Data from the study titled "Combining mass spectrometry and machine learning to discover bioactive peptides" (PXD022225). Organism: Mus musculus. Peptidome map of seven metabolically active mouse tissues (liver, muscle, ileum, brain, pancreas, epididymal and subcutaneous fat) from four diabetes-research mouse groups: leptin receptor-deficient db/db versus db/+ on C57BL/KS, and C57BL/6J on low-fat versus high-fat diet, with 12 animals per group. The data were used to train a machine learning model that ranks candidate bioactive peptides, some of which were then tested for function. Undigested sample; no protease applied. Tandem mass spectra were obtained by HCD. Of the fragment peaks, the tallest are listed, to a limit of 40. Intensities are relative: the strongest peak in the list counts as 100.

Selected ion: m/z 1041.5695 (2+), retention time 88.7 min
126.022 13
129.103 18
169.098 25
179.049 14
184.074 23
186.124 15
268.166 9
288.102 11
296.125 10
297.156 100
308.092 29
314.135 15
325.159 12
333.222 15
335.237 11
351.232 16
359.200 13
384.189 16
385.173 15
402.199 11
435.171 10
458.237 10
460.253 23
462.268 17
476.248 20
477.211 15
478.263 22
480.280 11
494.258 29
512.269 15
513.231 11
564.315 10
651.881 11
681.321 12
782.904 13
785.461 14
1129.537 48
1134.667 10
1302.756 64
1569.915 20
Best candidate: [+42.0106]-SSPAQPAVPAPLANLKIQHT, probability 0.90
Chemical formula: C93H152N26O28 | Theoretical neutral mass: 2081.1269 Da | Error: -1.2 ppm | Explained intensity: 41% | Bond coverage: 6 of 19 | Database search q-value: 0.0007 | Protein: Aldehyde dehydrogenase, cytosolic 1 (Aldh1a7, O35945) | Protein positions: 2-21 | Order not shown by the fragments: S1-P3, P6-A7, P9-A10, P11-T20
Peak labels: PAV internal at 268.166 | b(3)-H2O at 296.125 | PAQ internal at 297.156 | b(3) at 314.135 | SPAQ internal at 384.189 | b(4) at 385.173 | b(5) at 513.231 | PAQPAV internal at 564.315 | y(12)^2 at 651.881 | b(7) at 681.321 | y(15)^2 at 785.461 | y(10) at 1134.667 | y(12) at 1302.756 | y(15) at 1569.915